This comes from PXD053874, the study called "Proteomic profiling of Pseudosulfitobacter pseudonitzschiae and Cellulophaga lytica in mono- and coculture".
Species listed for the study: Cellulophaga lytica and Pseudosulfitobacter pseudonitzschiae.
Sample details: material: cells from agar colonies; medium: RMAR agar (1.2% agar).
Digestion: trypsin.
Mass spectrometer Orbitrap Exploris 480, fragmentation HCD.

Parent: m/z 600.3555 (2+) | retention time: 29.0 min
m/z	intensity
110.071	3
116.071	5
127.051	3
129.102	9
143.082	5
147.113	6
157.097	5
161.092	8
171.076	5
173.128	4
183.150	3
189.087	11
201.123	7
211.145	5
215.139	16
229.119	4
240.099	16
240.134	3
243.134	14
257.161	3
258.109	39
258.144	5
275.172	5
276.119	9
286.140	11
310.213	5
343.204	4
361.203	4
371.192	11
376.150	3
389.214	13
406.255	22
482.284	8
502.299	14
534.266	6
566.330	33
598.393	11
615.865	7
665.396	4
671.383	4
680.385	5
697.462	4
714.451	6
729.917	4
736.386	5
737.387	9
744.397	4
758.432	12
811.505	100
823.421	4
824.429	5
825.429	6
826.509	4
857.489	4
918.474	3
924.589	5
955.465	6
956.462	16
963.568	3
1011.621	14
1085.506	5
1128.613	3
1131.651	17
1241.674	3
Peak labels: y1 = 147.113, y2 = 275.172, y4 = 389.214, y5 = 502.299, y7 = 714.451, y8++ = 406.255, y9 = 924.589, y10 = 1011.621, b2 = 189.087, b3 = 276.119, y1-H2O = 129.102, y2-H2O = 257.161, y2-NH3 = 258.144, b2-H2O = 171.076, b3-H2O = 258.109, b4-H2O = 371.192, a2 = 161.092, SL-CO internal = 173.128, LP-CO internal = 183.150, SL internal = 201.123, LP internal = 211.145, PLV internal = 310.213
Sequence: STSLPLVIGGQK
ID confidence: very high
Modified residues: none
Molecular formula: C53H94N14O17
Calculated monoisotopic mass: 1198.6921 Da
Error: +3.6 ppm
Matched intensity: 35%
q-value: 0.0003
Precursor neutral mass: 1198.696 Da
Order taken from the database: S1-T2, L6-V7